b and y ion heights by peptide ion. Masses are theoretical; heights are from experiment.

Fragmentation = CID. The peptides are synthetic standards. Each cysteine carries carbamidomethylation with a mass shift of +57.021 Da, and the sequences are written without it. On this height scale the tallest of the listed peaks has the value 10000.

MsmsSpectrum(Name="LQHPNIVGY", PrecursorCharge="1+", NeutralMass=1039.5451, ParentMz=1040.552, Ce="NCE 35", productMz=np.array([338.171,379.209,451.255,476.262,565.298,590.305,662.351,703.389,799.410,802.457,859.478,927.468]), rel_int=np.array([100,1326,39,400,2032,554,4910,4148,4541,10000,5073,103]), ion=["y3","b3","y4","b4","y5","b5","y6","b6","y7","b7","b8","y8"])

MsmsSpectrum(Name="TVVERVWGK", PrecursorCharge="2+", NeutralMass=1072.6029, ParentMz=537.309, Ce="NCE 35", productMz=np.array([201.123,204.134,245.145,300.192,390.214,429.234,437.251,464.256,486.785,489.282,585.336,645.383,684.404,774.426,870.483,873.494,927.505,972.562]), rel_int=np.array([2040,1185,45,378,1942,482,7622,405,1301,730,1044,1688,2117,2646,3274,10000,1610,74]), ion=["b2","y2","y4++","b3","y3","b4","y7++","b8++","y8++","y4","b5","y5","b6","y6","b7","y7","b8","y8"])

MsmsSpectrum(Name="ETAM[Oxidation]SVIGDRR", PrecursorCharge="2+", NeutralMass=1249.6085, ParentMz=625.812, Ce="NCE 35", productMz=np.array([175.119,231.098,302.135,308.680,331.220,358.214,401.730,446.247,449.170,475.248,503.268,536.202,561.290,616.353,635.271,715.421,748.355,802.453,805.376,920.403,949.488,1020.526,1076.504,1121.573]), rel_int=np.array([83,80,186,26,6343,121,108,164,108,180,675,193,2289,10000,406,62,428,122,58,1420,30,378,496,33]), ion=["y1","b2","b3","y5++","y2","y6++","y7++","y3","b4","y8++","y4","b5","y10++","y5","b6","y6","b7","y7","b8","b9","y8","y9","b10","y10"])

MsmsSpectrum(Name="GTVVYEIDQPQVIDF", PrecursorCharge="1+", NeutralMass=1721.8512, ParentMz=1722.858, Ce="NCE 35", productMz=np.array([493.266,520.277,621.324,649.319,718.377,762.403,846.436,877.430,961.463,1005.489,1074.547,1102.542,1203.589,1230.600,1329.668,1366.652,1442.753,1465.721,1557.780,1564.789,1665.837]), rel_int=np.array([102,55,188,662,7939,1473,1581,1375,888,6436,789,440,571,1337,9492,1046,10000,306,5176,78,25]), ion=["y4","b5","y5","b6","y6","b7","y7","b8","y8","b9","y9","b10","y10","b11","b12","y11","b13","y12","b14","y13","y14"])

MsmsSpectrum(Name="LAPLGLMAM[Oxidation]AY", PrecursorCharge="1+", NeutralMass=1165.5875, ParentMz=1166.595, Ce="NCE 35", productMz=np.array([395.265,400.154,452.287,471.191,565.371,602.231,696.411,715.315,767.448,772.337,885.421,914.484,982.474,985.521,1053.511]), rel_int=np.array([19,69,131,75,416,392,895,154,1252,556,71,2485,10000,4834,127]), ion=["b4","y3","b5","y4","b6","y5","b7","y6","b8","y7","y8","b9","y9","b10","y10"])

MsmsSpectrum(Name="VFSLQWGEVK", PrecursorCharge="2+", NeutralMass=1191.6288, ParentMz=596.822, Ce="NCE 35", productMz=np.array([246.181,247.144,334.176,373.695,375.224,430.237,432.245,447.260,473.753,547.287,575.319,618.325,746.383,761.398,818.420,859.467,946.499,947.462,1046.531,1093.568]), rel_int=np.array([672,2190,804,96,443,238,1681,293,567,989,981,3083,2935,742,377,1381,10000,5693,725,386]), ion=["y2","b2","b3","y6++","y3","y7++","y4","b4","y8++","y9++","b5","y5","y6","b6","b7","y7","y8","b8","b9","y9"])

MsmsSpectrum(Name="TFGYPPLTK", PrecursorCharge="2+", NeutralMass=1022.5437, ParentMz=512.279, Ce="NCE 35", productMz=np.array([147.113,248.160,249.123,278.179,306.145,361.245,458.297,461.755,469.208,555.350,566.261,663.314,718.413,775.435,776.398,877.445,922.503]), rel_int=np.array([11,232,2729,36,572,5,91,322,3210,6372,38,17,535,10000,2507,110,28]), ion=["y1","y2","b2","y5++","b3","y3","y4","y8++","b4","y5","b5","b6","y6","y7","b7","b8","y8"])

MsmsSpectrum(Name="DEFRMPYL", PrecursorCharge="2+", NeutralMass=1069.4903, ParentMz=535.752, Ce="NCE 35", productMz=np.array([245.077,295.165,340.147,340.183,388.673,392.145,392.218,413.718,470.205,478.239,523.258,548.246,679.287,679.360,776.340,826.428,939.403,955.471]), rel_int=np.array([1721,221,58,58,445,2310,2310,1412,10000,244,1014,829,2891,2891,184,3657,2134,2]), ion=["b2","y2","b5++","y5++","b6++","b3","y3","y6++","b7++","y7++","y4","b4","b5","y5","b6","y6","b7","y7"])

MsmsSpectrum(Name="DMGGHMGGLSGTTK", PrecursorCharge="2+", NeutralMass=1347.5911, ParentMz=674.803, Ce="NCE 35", productMz=np.array([247.075,248.160,304.096,332.187,349.208,361.118,372.134,406.230,426.218,428.676,493.262,494.748,498.177,523.258,551.769,606.346,617.289,629.217,663.367,686.238,720.389,743.260,851.429,856.344,943.376,988.488,1000.398,1045.510,1101.445,1102.531,1202.493]), rel_int=np.array([96,311,71,7,247,88,23,618,21,4,1227,2365,2181,972,5562,361,10000,3906,927,483,7568,299,5840,1268,570,768,254,343,682,1366,452]), ion=["b2","y2","b3","y7++","y3","b4","b8++","y4","y9++","b9++","y5","y10++","b5","y11++","y12++","y6","y13++","b6","y7","b7","y8","b8","y9","b9","b10","y10","b11","y11","b12","y12","b13"])

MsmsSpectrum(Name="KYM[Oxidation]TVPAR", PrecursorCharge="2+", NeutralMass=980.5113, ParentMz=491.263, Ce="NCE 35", productMz=np.array([175.119,246.156,270.628,272.166,292.166,320.162,343.209,345.684,368.689,404.207,427.215,439.201,442.277,540.249,543.325,639.317,690.360,736.370,807.407,853.424]), rel_int=np.array([1266,207,30,207,1410,35,4351,360,117,257,2430,891,1921,233,4958,1813,6475,68,1019,10000]), ion=["y1","y2","b4++","y5++","b2","b5++","y3","y6++","b6++","b7++","y7++","b3","y4","b4","y5","b5","y6","b6","b7","y7"])

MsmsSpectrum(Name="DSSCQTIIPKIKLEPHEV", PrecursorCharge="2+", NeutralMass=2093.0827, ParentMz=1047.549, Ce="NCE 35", productMz=np.array([384.188,450.129,481.241,578.188,595.351,610.283,622.321,651.893,679.235,686.369,708.435,723.367,792.319,807.432,822.988,851.462,905.403,924.488,946.519,964.546,989.009,990.035,1002.456,1092.641,1130.551,1189.694,1243.635,1302.778,1371.730,1415.862,1484.814,1516.910,1613.857,1644.968,1710.909,1847.968,1892.031]), rel_int=np.array([244,164,1532,162,116,195,58,93,388,132,25,368,706,103,591,1188,801,626,444,492,2130,2610,287,213,55,10000,830,3276,401,679,438,479,2808,28,83,3,6]), ion=["y3","b4","y4","b5","y10++","y5","b11++","y11++","b6","b12++","y12++","y6","b7","b14++","y14++","y7","b8","b16++","y16++","y8","b17++","y17++","b9","y9","b10","y10","b11","y11","b12","y12","b13","y13","b14","y14","b15","b16","y16"])

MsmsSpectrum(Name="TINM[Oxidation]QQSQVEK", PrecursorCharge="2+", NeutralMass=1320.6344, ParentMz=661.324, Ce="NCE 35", productMz=np.array([215.139,276.155,329.182,359.690,375.224,423.719,476.217,497.237,503.282,554.259,590.314,604.276,610.801,718.373,732.334,819.367,846.432,947.425,993.467,1046.494,1107.510,1175.536,1220.594]), rel_int=np.array([152,612,200,2,1086,19,261,158,550,10000,1240,282,209,743,377,234,677,617,607,662,1741,575,9]), ion=["b2","y2","b3","y6++","y3","y7++","b4","y8++","y4","y9++","y5","b5","y10++","y6","b6","b7","y7","b8","y8","b9","y9","b10","y10"])